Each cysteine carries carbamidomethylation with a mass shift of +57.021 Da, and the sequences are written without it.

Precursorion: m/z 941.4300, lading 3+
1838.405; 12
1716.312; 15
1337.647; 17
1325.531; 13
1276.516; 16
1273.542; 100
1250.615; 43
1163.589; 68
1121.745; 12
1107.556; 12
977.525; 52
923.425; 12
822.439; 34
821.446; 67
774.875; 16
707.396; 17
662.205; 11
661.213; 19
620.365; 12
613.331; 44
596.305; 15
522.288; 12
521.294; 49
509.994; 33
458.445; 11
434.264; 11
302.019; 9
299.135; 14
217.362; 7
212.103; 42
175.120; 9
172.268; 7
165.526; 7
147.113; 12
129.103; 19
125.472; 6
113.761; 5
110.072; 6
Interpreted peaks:
* 147.113 = y1
* 434.264 = y4
* 521.294 = y5
* 620.365 = y6
* 707.396 = y7
* 821.446 = y8
* 977.525 = y10
* 1163.589 = y12
* 1250.615 = y13
* 1337.647 = y14
* 774.875 = y16++
* 613.331 = b5
* 1273.542 = b11
* 129.103 = y1-H2O
* 596.305 = b5-NH3
* 212.103 = int. PN
* 299.135 = int. PNS
* 661.213 = int. PDSDMD
Best hit: IKDQQPDSDMDPNSSGEGVNSVSSSIK as its M+1 isotope
Confidence: 0.80
Next best: IKDQQPDSDMDPN[Deamidated]SSGEGVNSVSSSIK - 0.10
Protein: Transformation/transcription domain-associated protein (TRRAP, Q9Y4A5); Protein positions: 2021-2047

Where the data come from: Species of origin: Homo sapiens. Recorded for this sample: strain: HEK293T; material: cells; method: Q Exactive, data-dependent MS/MS. Digestion protease: trypsin. Fragmentation method: HCD.